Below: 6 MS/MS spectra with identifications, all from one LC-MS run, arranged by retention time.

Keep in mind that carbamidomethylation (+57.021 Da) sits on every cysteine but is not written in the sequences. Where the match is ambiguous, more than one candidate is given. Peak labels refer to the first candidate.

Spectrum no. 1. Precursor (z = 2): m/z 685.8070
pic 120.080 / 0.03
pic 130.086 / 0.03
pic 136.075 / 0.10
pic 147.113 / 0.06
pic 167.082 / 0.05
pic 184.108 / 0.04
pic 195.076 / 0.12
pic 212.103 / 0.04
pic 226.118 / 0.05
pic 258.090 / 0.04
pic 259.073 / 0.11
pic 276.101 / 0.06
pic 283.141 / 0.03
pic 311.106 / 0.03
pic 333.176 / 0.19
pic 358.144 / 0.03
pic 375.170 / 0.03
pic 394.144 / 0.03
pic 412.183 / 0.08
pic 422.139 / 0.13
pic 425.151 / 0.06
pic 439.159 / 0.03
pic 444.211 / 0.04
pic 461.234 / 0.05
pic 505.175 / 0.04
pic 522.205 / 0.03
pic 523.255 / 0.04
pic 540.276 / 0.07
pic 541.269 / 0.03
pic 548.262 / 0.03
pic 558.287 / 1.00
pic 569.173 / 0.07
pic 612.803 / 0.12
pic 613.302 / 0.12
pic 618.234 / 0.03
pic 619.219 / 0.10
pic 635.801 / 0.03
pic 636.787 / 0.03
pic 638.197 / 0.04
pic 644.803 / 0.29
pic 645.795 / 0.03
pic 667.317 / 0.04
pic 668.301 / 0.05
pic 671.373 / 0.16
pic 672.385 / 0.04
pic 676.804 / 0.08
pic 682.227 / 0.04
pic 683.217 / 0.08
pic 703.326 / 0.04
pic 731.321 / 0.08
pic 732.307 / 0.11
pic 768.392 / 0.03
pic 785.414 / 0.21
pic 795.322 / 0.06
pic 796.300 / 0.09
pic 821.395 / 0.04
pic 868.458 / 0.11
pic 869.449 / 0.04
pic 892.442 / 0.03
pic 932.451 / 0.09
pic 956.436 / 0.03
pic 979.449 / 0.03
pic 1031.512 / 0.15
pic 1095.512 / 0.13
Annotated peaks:
- 558.29: y5
- 785.41: y7
- 333.18: y3
- 671.37: y6
- 1031.51: y9-CH4SO
- 422.14: b3-NH3
- 1095.51: y9
- 259.07: b2-NH3
- 136.08: Y immonium
- 796.30: b6-NH3
- 932.45: y8
- 683.22: b5-NH3
- 676.80: p-H2O^2+
- 412.18: int PQGE
- 569.17: b4-NH3
- 540.28: y5-H2O
- 795.32: b6-H2O
- 147.11: y1
- 276.10: b2
- 425.15: int YM(ox)N
- 461.23: y4
- 226.12: int PQ
- 258.09: b2-H2O
- 444.21: y4-NH3
- 212.10: b2-CH4SO
- 682.23: b5-H2O
- 130.09: y1-NH3
- 768.39: y7-NH3
- 439.16: b3
- 311.11: int M(ox)Y
- 522.21: b4-CH4SO
- 375.17: int M(ox)NL
- 283.14: int PQG
- 548.26: y9^2+
Match: QM(ox)YM(ox)NLPQGEK (confidence 0.99)
Precursor mass error: -0.9 ppm
Share of listed intensity explained: 65%
Order not fixed by the main ion series: Q1-M2, G9-E10

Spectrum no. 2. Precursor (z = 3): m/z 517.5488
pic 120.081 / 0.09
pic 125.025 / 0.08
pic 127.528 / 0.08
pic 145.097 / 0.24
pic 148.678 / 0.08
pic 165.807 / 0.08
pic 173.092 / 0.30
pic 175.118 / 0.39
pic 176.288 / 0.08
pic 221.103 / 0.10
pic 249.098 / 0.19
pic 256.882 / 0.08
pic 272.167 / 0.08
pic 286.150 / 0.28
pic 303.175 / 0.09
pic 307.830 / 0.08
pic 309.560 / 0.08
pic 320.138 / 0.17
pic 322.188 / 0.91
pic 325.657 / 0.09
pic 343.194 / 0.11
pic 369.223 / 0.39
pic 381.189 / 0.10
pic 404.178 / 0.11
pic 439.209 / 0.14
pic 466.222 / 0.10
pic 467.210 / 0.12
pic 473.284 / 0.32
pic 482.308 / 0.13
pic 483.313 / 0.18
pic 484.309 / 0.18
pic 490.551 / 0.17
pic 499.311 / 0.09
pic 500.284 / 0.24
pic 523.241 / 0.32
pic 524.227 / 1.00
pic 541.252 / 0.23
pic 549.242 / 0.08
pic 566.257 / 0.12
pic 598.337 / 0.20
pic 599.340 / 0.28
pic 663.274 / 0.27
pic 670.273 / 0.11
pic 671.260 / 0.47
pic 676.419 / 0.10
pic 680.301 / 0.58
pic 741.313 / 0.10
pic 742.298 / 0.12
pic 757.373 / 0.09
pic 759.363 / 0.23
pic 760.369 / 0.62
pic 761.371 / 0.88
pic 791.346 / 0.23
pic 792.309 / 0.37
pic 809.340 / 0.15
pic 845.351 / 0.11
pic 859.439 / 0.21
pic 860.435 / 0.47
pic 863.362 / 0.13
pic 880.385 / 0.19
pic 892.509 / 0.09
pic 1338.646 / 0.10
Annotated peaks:
- 524.23: b5
- 322.19: y2
- 680.30: y5
- 671.26: b6
- 175.12: y1
- 792.31: y6-NH3
- 663.27: y5-NH3
- 249.10: b2
- 880.39: y7
- 320.14: b3
- 809.34: y6
- 439.21: a4
- 863.36: y7-NH3
- 566.26: y4
- 742.30: b7
- 467.21: b4
- 221.10: a2
- 120.08: F immonium
Match: (pyro)-QHAFGM(ox)AENEDFR (confidence 0.99)
Precursor mass error: -0.7 ppm
Share of listed intensity explained: 40%
Order not fixed by the main ion series: Q1-H2, E10-D11

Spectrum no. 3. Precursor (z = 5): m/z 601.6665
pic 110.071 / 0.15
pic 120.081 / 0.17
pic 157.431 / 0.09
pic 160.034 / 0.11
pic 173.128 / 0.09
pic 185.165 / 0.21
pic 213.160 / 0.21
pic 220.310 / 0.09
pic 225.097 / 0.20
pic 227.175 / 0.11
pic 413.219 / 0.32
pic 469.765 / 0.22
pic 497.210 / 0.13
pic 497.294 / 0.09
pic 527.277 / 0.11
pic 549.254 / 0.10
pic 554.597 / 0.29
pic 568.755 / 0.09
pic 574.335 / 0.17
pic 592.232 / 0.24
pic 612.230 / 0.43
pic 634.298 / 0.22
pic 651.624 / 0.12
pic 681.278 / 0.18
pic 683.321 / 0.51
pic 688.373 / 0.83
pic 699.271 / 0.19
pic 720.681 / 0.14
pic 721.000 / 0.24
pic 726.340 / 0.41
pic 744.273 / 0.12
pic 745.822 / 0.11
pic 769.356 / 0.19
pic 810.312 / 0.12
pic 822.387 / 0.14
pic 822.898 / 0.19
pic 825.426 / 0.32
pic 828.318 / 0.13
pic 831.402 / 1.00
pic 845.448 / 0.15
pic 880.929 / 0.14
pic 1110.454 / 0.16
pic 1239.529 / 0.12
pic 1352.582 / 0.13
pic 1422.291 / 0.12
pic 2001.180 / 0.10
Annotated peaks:
- 688.37: y6
- 683.32: y18^3+
- 612.23: b6
- 726.34: y19^3+
- 825.43: y7
- 413.22: y7^2+
- 634.30: y17^3+
- 469.77: y8^2+
- 225.10: b2
- 769.36: y20^3+
- 699.27: b7
- 574.34: y5
- 120.08: F immonium
- 110.07: H immonium
- 828.32: b8
- 497.21: b5
- 810.31: b8-H2O
- 527.28: y9^2+
Match: SHSANDSEEFFREDDGGADLHNATNLR (confidence 0.90)
Precursor mass error: -0.6 ppm
Share of listed intensity explained: 50%
Order not fixed by the main ion series: S1-H2, S3-N5, F11-A18, A23-R27

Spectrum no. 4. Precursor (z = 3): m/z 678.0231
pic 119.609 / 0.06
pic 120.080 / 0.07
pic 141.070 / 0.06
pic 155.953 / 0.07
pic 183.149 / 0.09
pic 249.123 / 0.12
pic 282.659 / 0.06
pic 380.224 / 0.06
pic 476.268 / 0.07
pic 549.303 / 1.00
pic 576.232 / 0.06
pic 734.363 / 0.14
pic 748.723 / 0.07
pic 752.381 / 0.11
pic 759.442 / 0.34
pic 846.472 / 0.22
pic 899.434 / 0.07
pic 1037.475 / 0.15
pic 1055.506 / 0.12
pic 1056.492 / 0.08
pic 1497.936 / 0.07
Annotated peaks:
- 549.30: y5
- 759.44: y7
- 846.47: y8
- 734.36: b7-H2O
- 249.12: a2
- 1055.51: b10-H2O
- 752.38: b7
- 120.08: F immonium
- 899.43: b8
- 380.22: y7^2+
Match: EFPHLGAFSSLSPIPGFTK (confidence 0.90)
Precursor mass error: +0.4 ppm
Share of listed intensity explained: 73%
Order not fixed by the main ion series: E1-A7, S9-L11, P13-I14, P15-K19

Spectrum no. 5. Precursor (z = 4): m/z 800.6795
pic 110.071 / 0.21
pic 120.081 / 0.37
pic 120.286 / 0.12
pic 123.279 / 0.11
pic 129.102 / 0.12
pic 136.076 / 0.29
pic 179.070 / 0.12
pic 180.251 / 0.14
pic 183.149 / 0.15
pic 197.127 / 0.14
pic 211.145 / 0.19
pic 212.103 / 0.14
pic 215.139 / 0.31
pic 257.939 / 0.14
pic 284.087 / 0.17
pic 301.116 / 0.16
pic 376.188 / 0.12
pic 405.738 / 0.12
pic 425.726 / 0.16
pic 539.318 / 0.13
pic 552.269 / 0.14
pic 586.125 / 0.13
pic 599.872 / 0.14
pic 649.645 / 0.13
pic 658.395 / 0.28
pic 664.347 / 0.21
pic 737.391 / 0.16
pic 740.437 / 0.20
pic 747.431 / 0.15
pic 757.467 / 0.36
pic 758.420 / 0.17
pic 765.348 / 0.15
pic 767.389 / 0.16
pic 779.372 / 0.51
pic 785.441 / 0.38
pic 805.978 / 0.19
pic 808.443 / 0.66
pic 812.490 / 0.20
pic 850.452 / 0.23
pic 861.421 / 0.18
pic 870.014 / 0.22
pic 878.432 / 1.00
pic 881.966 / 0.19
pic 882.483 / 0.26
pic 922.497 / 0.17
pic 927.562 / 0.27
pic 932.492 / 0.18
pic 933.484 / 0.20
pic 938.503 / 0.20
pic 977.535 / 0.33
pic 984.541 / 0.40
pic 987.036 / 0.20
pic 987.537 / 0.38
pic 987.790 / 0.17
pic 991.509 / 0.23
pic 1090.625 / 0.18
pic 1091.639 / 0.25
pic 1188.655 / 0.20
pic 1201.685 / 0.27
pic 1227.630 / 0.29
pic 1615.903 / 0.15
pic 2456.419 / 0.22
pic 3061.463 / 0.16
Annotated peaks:
- 808.44: y15^2+
- 785.44: b7
- 987.54: y18^2+ isotope
- 120.08: F immonium
- 757.47: y7
- 136.08: Y immonium
- 1227.63: b11
- 658.40: y6
- 927.56: y9
- 882.48: b8
- 987.04: y18^2+
- 740.44: y7-NH3
- 938.50: y17^2+
- 881.97: y16^2+
- 1090.63: y10
- 1615.90: y15
- 539.32: b5-H2O
Match: KLDVTVEPSEEPLFPADELYGIVGANLKR (confidence 0.90)
Precursor mass error: +2.4 ppm
Share of listed intensity explained: 34%
Order not fixed by the main ion series: K1-E7, S9-E11, P15-L19, G21-I22, G24-R29

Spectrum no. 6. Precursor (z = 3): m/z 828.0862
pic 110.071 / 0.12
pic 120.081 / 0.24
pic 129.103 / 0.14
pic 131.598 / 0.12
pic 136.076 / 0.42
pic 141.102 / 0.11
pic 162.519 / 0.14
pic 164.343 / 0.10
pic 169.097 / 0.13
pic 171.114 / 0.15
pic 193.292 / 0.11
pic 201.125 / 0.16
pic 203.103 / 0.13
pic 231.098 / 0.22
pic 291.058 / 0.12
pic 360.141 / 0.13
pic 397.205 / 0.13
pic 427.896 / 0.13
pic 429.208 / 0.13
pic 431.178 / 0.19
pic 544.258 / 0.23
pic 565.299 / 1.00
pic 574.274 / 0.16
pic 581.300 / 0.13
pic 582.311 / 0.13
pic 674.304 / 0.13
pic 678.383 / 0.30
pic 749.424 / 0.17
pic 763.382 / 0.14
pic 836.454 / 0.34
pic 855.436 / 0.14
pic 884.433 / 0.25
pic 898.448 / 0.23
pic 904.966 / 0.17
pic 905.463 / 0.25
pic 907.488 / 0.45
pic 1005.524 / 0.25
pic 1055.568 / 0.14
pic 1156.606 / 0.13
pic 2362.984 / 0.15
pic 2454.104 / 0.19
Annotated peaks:
- 565.30: y5
- 907.49: y9
- 136.08: Y immonium
- 836.45: y8
- 678.38: y6
- 120.08: F immonium
- 544.26: b5
- 231.10: b2
- 431.18: b4
- 749.42: y7
- 129.10: y1-H2O
- 169.10: int PA
- 397.21: y3
- 360.14: b3
- 203.10: a2
- 141.10: int PA-CO
Match: TEEAIIYSYGFSTIASAIPAYSK (confidence 0.90)
Precursor mass error: +2.1 ppm
Share of listed intensity explained: 53%
Order not fixed by the main ion series: T1-E2, I6-I14, P19-A20, Y21-K23

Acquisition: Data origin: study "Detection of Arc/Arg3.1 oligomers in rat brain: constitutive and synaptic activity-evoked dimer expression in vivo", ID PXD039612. Source organism: Rattus norvegicus. Proteolysis was carried out with trypsin. Spectra were recorded on Orbitrap Exploris 480 using HCD fragmentation.